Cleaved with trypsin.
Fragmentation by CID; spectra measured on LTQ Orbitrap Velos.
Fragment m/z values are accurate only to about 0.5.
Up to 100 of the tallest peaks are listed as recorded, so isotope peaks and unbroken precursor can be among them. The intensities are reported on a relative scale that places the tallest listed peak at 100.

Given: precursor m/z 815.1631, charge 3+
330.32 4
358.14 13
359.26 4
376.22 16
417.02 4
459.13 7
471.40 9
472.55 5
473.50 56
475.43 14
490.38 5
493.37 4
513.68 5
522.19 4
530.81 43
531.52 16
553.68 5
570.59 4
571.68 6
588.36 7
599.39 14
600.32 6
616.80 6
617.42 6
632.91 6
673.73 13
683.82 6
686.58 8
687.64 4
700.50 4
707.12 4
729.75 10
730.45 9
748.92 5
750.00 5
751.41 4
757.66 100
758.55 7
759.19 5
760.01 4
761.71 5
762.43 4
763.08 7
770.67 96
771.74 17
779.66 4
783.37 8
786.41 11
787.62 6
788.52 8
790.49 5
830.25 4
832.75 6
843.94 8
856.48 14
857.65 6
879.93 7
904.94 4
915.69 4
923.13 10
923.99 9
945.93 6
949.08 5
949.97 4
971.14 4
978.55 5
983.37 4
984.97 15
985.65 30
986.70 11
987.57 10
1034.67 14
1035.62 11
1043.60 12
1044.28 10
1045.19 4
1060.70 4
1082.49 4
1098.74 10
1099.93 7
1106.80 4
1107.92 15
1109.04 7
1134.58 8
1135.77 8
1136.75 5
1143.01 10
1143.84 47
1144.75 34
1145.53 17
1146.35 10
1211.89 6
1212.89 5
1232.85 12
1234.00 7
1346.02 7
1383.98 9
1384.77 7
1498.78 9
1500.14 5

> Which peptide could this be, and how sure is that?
{"(tmt)-QLQSAVELLGDDLK(tmt)VK(tmt)": "99%"}

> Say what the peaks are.
330.32 a1, 358.14 b1, 359.26 b1+i, 376.22 y1, 471.40 b2, 473.50 y4²⁺, 475.43 y2, 599.39 b3, 600.32 b3+i, 673.73 y8²⁺, 686.58 b4, 687.64 b4+i, 730.45 y9²⁺, 757.66 b5, 758.55 b5+i, 832.75 y3, 856.48 b6, 857.65 b6+i, 923.13 y13²⁺, 984.97 b14²⁺, 985.65 b7, 986.70 b7+i, 1034.67 b15²⁺ or y15-H2O²⁺, 1060.70 y5, 1098.74 b8, 1099.93 b8+i, 1211.89 b9, 1212.89 b9+i, 1232.85 y7, 1234.00 y7+i, 1346.02 y8, 1383.98 b11, 1498.78 b12